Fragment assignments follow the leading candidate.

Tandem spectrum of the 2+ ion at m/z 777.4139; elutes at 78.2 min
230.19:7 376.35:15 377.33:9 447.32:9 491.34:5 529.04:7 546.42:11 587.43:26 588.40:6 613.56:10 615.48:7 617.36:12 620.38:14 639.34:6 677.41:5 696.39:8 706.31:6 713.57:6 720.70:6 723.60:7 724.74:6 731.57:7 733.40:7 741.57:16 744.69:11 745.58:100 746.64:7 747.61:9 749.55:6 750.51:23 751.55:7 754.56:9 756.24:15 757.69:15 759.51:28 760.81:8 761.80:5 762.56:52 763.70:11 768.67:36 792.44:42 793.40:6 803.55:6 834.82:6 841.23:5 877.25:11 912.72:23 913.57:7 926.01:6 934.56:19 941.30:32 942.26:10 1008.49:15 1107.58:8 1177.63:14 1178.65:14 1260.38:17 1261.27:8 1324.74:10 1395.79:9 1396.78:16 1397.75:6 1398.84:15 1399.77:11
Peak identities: 376.35: y1 +K[TMT6plex]; 447.32: y2 +A; 546.42: y3 +V; 762.56: y5 +SE; 934.56: y7 +GD; 1177.63: y9 +NE; 377.33: b1 +[TMT6plex]-F; 491.34: b2 +N; 620.38: b3 +E; 677.41: b4 +G; 792.44: b5 +D; 1008.49: b7 +SE; 1107.58: b8 +V; 1178.65: b9 +A; 745.58: y5-NH3; 768.67: prec-H2O++; 746.64: y5-NH3 iso1; 763.70: y5 iso1; 793.40: b5 iso1
Call: [TMT6plex]-FNEGDSEVAK[TMT6plex]
Probability: 0.99
Alternative assignments: none in contention
Mods: a TMT 6/10/11-plex tag on the N-terminus and a TMT 6/10/11-plex tag on K10
Mass error: -0.4 ppm
Intensity explained: 44%
Cleavages seen: 8 of 9
Taxon: Mus musculus
Residues whose order the peaks leave open: S6-E7

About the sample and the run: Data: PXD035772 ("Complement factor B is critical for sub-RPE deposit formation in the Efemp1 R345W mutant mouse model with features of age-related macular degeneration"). Sample species: Mus musculus. Digestion: trypsin. Instrument: Orbitrap Fusion Lumos (fragmentation by CID). Fragment tolerance: 0.5 m/z.